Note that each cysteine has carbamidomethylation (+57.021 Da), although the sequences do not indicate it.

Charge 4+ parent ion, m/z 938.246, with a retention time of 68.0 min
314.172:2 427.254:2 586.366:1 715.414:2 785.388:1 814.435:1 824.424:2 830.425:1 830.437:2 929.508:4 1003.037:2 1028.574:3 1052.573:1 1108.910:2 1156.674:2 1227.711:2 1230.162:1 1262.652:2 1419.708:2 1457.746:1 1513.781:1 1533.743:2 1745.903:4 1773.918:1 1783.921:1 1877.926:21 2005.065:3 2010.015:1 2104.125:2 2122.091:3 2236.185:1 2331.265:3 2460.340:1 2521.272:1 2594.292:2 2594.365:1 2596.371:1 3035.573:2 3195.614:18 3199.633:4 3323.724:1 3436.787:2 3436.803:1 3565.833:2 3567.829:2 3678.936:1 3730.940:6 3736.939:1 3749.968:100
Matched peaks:
314.172  b3
427.254  b4
586.366  y5
715.414  y6
814.435  y15²⁺
830.437  y7
929.508  y8
1003.037  y18²⁺
1028.574  y9
1052.573  y19²⁺
1156.674  y10
1227.711  y11
1230.162  y22²⁺
1419.708  b13
1457.746  y13
1533.743  b14
1745.903  b16
2005.065  y18
2010.015  b18
2104.125  y19
2236.185  b20
2331.265  y21
2594.292  b24
2596.371  y23
3035.573  b28
3195.614  y29
3323.724  y30
3436.787  y31
3565.833  y32
3678.936  y33
3749.968  precursor
Candidate sequences:
1. AIELKPDMANAHQNLVYTIIGDDAKVVDEINALR (99%)
Elemental formula: C164H269N45O53S | Share of listed intensity explained: 77% | Cleavages seen: 22 of 33 | Residues whose order the peaks leave open: P6-A11, Y17-T18, I30-R34

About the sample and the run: The specimen is from Chryseobacterium nematophagum. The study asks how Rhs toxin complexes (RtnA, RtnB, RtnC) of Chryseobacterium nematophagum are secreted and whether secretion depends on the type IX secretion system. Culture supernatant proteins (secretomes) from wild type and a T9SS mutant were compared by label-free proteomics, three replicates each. Recorded for this sample: material: culture supernatant (secreted proteins); time: overnight culture; extract: TCA precipitation. The digesting enzyme was trypsin. Analysis was carried out on timsTOF HT.